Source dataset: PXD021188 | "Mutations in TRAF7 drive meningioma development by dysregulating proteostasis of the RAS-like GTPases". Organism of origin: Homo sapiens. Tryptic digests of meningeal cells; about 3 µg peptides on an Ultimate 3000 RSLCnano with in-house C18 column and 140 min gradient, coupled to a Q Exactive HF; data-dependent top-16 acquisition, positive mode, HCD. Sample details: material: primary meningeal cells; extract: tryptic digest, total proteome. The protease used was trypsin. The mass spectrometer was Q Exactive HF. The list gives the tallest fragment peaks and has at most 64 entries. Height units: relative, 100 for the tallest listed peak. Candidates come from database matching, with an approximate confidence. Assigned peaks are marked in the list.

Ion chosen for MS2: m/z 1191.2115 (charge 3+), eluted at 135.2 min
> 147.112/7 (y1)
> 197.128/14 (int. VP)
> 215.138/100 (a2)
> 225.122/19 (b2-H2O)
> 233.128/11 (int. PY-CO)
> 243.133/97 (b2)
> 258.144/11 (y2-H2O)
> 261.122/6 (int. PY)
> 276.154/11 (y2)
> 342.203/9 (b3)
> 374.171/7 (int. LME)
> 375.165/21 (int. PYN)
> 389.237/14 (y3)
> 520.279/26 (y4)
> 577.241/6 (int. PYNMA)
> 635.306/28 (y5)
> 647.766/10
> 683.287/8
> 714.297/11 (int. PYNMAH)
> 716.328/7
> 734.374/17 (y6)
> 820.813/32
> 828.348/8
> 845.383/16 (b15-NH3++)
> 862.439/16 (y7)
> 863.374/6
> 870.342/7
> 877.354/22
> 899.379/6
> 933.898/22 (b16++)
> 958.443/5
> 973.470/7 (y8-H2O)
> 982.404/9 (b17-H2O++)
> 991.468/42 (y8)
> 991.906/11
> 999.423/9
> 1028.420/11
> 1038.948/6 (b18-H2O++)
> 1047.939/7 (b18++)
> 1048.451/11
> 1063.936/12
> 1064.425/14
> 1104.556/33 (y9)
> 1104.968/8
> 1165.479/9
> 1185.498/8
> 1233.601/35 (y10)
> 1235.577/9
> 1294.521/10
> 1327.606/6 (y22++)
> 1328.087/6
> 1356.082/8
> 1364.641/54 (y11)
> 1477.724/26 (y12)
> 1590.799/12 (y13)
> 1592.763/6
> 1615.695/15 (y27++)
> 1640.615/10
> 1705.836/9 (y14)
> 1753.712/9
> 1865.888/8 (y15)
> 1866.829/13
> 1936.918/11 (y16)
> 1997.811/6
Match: EIVPYNMAHNAEHEAC(+57.02)DLLMEIEQVDMLEK
Confidence in the match: 99%
Molecular formula: C152H239N39O52S4 | Matched intensity: 73% | Backbone bonds with an ion: 19 of 29 | Protein match: 26S proteasome non-ATPase regulatory subunit 2 (PSMD2, Q13200) | Position in protein: 190-219